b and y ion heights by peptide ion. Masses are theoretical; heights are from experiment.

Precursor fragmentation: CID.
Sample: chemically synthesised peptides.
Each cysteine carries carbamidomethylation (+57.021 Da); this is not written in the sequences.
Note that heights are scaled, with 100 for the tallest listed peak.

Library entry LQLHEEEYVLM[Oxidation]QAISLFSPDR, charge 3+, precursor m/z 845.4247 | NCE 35
m/z: 242.150 ab: 1 assignment: b2; m/z: 290.146 ab: 1 assignment: y2; m/z: 311.153 ab: 1 assignment: y5++; m/z: 311.171 ab: 1 assignment: b5++; m/z: 355.234 ab: 1 assignment: b3; m/z: 367.695 ab: 1 assignment: y6++; m/z: 375.693 ab: 1 assignment: b6++; m/z: 387.199 ab: 18 assignment: y3; m/z: 411.211 ab: 1 assignment: y7++; m/z: 440.214 ab: 1 assignment: b7++
m/z: 474.231 ab: 47 assignment: y4; m/z: 492.293 ab: 1 assignment: b4; m/z: 503.272 ab: 1 assignment: y9++; m/z: 521.746 ab: 2 assignment: b8++; m/z: 567.301 ab: 3 assignment: y10++; m/z: 571.280 ab: 3 assignment: b9++; m/z: 621.299 ab: 39 assignment: y5; m/z: 621.336 ab: 39 assignment: b5; m/z: 627.822 ab: 3 assignment: b10++; m/z: 697.361 ab: 7 assignment: y12++
m/z: 701.340 ab: 4 assignment: b11++; m/z: 734.383 ab: 12 assignment: y6; m/z: 750.378 ab: 3 assignment: b6; m/z: 765.369 ab: 12 assignment: b12++; m/z: 800.887 ab: 46 assignment: b13++; m/z: 821.415 ab: 36 assignment: y7; m/z: 828.427 ab: 17 assignment: y14++; m/z: 857.429 ab: 9 assignment: b14++; m/z: 879.421 ab: 2 assignment: b7; m/z: 892.948 ab: 5 assignment: y15++
m/z: 900.945 ab: 22 assignment: b15++; m/z: 934.499 ab: 19 assignment: y8; m/z: 957.469 ab: 31 assignment: y16++; m/z: 957.487 ab: 31 assignment: b16++; m/z: 1005.536 ab: 6 assignment: y9; m/z: 1021.991 ab: 16 assignment: y17++; m/z: 1031.022 ab: 100 assignment: b17++; m/z: 1042.484 ab: 4 assignment: b8; m/z: 1074.538 ab: 50 assignment: b18++; m/z: 1090.520 ab: 2 assignment: y18++
m/z: 1123.064 ab: 2 assignment: b19++; m/z: 1133.595 ab: 3 assignment: y10; m/z: 1141.552 ab: 6 assignment: b9; m/z: 1147.062 ab: 4 assignment: y19++; m/z: 1180.578 ab: 4 assignment: b20++; m/z: 1211.091 ab: 1 assignment: y20++; m/z: 1254.636 ab: 4 assignment: b10; m/z: 1280.630 ab: 2 assignment: y11; m/z: 1393.714 ab: 1 assignment: y12; m/z: 1401.672 ab: 2 assignment: b11
m/z: 1492.783 ab: 1 assignment: y13; m/z: 1529.730 ab: 1 assignment: b12; m/z: 1713.852 ab: 1 assignment: b14; m/z: 1800.884 ab: 1 assignment: b15

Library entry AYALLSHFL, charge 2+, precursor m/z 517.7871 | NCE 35
m/z: 235.108 ab: 42 assignment: b2; m/z: 279.170 ab: 22 assignment: y2; m/z: 306.145 ab: 59 assignment: b3; m/z: 308.676 ab: 1 assignment: y5++; m/z: 365.218 ab: 1 assignment: y6++; m/z: 378.706 ab: 2 assignment: b7++; m/z: 400.737 ab: 6 assignment: y7++; m/z: 416.229 ab: 29 assignment: y3; m/z: 419.229 ab: 53 assignment: b4; m/z: 452.240 ab: 11 assignment: b8++
m/z: 482.269 ab: 5 assignment: y8++; m/z: 503.261 ab: 100 assignment: y4; m/z: 532.313 ab: 40 assignment: b5; m/z: 616.345 ab: 98 assignment: y5; m/z: 619.345 ab: 16 assignment: b6; m/z: 729.429 ab: 52 assignment: y6; m/z: 756.404 ab: 37 assignment: b7; m/z: 800.466 ab: 96 assignment: y7; m/z: 903.472 ab: 32 assignment: b8; m/z: 963.530 ab: 1 assignment: y8

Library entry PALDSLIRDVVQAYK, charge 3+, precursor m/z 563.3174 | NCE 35
m/z: 169.097 ab: 3 assignment: b2; m/z: 255.140 ab: 1 assignment: y4++; m/z: 282.181 ab: 2 assignment: b3; m/z: 304.674 ab: 1 assignment: y5++; m/z: 310.176 ab: 2 assignment: y2; m/z: 354.208 ab: 1 assignment: y6++; m/z: 381.213 ab: 2 assignment: y3; m/z: 397.208 ab: 5 assignment: b4; m/z: 433.758 ab: 1 assignment: b8++; m/z: 484.240 ab: 1 assignment: b5
m/z: 489.772 ab: 1 assignment: y8++; m/z: 491.272 ab: 4 assignment: b9++; m/z: 509.272 ab: 1 assignment: y4; m/z: 540.806 ab: 2 assignment: b10++; m/z: 546.314 ab: 2 assignment: y9++; m/z: 590.340 ab: 2 assignment: b11++; m/z: 597.324 ab: 1 assignment: b6; m/z: 602.856 ab: 2 assignment: y10++; m/z: 608.340 ab: 2 assignment: y5; m/z: 646.372 ab: 29 assignment: y11++
m/z: 654.370 ab: 6 assignment: b12++; m/z: 689.888 ab: 3 assignment: b13++; m/z: 703.886 ab: 27 assignment: y12++; m/z: 707.409 ab: 1 assignment: y6; m/z: 710.408 ab: 1 assignment: b7; m/z: 760.428 ab: 100 assignment: y13++; m/z: 771.420 ab: 1 assignment: b14++; m/z: 795.946 ab: 60 assignment: y14++; m/z: 822.436 ab: 1 assignment: y7; m/z: 866.509 ab: 1 assignment: b8
m/z: 978.537 ab: 1 assignment: y8; m/z: 981.536 ab: 1 assignment: b9; m/z: 1080.605 ab: 1 assignment: b10; m/z: 1091.621 ab: 1 assignment: y9; m/z: 1179.673 ab: 1 assignment: b11; m/z: 1204.705 ab: 1 assignment: y10; m/z: 1307.732 ab: 1 assignment: b12; m/z: 1378.769 ab: 1 assignment: b13; m/z: 1406.764 ab: 1 assignment: y12

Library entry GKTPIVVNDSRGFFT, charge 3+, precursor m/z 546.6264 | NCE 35
m/z: 186.124 ab: 3 assignment: b2; m/z: 249.158 ab: 3 assignment: b5++; m/z: 267.134 ab: 11 assignment: y2; m/z: 287.171 ab: 2 assignment: b3; m/z: 298.692 ab: 1 assignment: b6++; m/z: 314.166 ab: 1 assignment: y5++; m/z: 348.226 ab: 9 assignment: b7++; m/z: 357.682 ab: 1 assignment: y6++; m/z: 384.224 ab: 1 assignment: b4; m/z: 405.248 ab: 3 assignment: b8++
m/z: 414.202 ab: 1 assignment: y3; m/z: 415.196 ab: 1 assignment: y7++; m/z: 462.761 ab: 3 assignment: b9++; m/z: 471.224 ab: 2 assignment: y4; m/z: 472.217 ab: 4 assignment: y8++; m/z: 497.308 ab: 4 assignment: b5; m/z: 506.277 ab: 1 assignment: b10++; m/z: 521.751 ab: 6 assignment: y9++; m/z: 571.285 ab: 1 assignment: y10++; m/z: 584.328 ab: 5 assignment: b11++
m/z: 596.377 ab: 5 assignment: b6; m/z: 612.838 ab: 4 assignment: b12++; m/z: 627.325 ab: 1 assignment: y5; m/z: 676.354 ab: 1 assignment: y12++; m/z: 686.373 ab: 43 assignment: b13++; m/z: 695.445 ab: 4 assignment: b7; m/z: 714.357 ab: 3 assignment: y6; m/z: 726.878 ab: 1 assignment: y13++; m/z: 759.907 ab: 100 assignment: b14++; m/z: 809.488 ab: 1 assignment: b8
m/z: 829.384 ab: 3 assignment: y7; m/z: 924.515 ab: 1 assignment: b9; m/z: 943.427 ab: 5 assignment: y8; m/z: 1011.547 ab: 1 assignment: b10; m/z: 1042.495 ab: 1 assignment: y9; m/z: 1141.564 ab: 1 assignment: y10